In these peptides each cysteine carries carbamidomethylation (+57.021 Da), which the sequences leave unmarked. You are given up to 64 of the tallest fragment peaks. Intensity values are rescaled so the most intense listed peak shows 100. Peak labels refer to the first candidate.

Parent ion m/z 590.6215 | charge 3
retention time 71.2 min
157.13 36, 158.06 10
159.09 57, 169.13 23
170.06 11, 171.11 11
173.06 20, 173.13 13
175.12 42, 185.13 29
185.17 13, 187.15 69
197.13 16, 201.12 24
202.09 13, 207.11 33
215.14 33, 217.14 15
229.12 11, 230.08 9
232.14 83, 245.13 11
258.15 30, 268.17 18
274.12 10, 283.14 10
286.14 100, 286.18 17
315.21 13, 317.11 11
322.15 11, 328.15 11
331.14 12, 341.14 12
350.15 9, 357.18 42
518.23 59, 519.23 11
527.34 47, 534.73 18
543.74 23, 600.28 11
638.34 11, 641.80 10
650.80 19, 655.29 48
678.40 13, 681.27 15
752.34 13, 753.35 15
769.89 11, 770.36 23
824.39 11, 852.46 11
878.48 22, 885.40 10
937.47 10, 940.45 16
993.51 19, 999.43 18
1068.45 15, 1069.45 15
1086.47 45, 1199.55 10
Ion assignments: none
Best hit: not identified
Observed mass: 1768.843 Da

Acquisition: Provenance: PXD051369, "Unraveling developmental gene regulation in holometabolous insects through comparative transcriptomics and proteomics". The specimen is from Bombyx mori. Sample details: material: whole animal; time: egg, freshly laid (white); stage: egg. The enzyme used for digestion was trypsin. Measured on Orbitrap Exploris 480 (HCD).